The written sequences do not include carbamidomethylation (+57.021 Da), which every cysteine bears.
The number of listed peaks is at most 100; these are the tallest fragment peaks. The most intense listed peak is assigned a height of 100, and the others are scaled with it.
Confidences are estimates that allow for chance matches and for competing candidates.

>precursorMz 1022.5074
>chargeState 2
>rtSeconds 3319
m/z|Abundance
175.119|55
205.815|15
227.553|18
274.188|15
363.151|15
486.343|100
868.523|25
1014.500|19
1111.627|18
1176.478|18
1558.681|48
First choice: FENQREEGGEPVADLVVR
Confidence in the match: 90%
Also possible: none
Modified residues: none; Molecular formula: C87H138N26O31; Theoretical neutral mass: 2043.0021 Da; Explained intensity: 81%; Bond coverage: 5 of 17; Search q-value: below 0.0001; Taxon: Paracoccus denitrificans; Precursor neutral mass: 2043.000 Da; Residues whose order the peaks leave open: F1-E7, G8-E10, P11-D14, L15-V16
Assigned peaks:
  175.12 y1
  274.19 y2
  486.34 y4
  868.52 y8
  1111.63 y11
  1176.48 b10
  1558.68 b14

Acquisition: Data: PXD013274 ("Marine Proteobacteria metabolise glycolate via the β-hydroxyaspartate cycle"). Sampled organism(s): Paracoccus denitrificans PD1222. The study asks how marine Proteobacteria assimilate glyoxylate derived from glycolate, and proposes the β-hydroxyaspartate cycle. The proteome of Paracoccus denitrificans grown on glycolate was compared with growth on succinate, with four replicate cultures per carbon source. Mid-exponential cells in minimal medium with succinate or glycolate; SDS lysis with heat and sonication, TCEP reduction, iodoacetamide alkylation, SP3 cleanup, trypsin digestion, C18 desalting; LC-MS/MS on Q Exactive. Experimental condition: strain: PD1222; material: cells; time: mid-exponential phase; extract: SDS lysate, tryptic peptides (SP3). The protease here was trypsin. Data acquired on Q Exactive.